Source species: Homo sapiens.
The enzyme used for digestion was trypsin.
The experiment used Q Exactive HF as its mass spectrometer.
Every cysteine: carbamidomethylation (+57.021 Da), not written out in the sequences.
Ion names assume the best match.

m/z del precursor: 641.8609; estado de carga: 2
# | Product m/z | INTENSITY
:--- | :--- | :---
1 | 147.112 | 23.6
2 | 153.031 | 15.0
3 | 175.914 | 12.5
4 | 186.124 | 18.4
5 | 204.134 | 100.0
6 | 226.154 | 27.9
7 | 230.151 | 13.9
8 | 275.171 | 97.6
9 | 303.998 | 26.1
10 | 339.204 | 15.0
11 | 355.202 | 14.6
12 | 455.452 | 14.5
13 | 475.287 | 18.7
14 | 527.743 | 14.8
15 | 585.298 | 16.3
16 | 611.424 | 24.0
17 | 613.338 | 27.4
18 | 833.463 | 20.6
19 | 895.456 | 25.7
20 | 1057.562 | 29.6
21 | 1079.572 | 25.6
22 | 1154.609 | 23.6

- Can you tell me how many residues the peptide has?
  Residues: 13.

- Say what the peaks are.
  y1	147.112
y2-H2O	186.124
y2	204.134
b2	226.154
y3	275.171
y5	475.287
y9	833.463
b9	895.456
y11	1057.562
b11	1079.572
y12	1154.609

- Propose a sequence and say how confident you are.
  {"KPSHTSAVSIAGK": "99%"}

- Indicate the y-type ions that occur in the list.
  y1, y2, y3, y5, y9, y11 and y12.

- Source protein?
  Echinoderm microtubule-associated protein-like 4 (EML4, Q9HC35), residues 92 to 104.

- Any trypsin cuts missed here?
  There are none.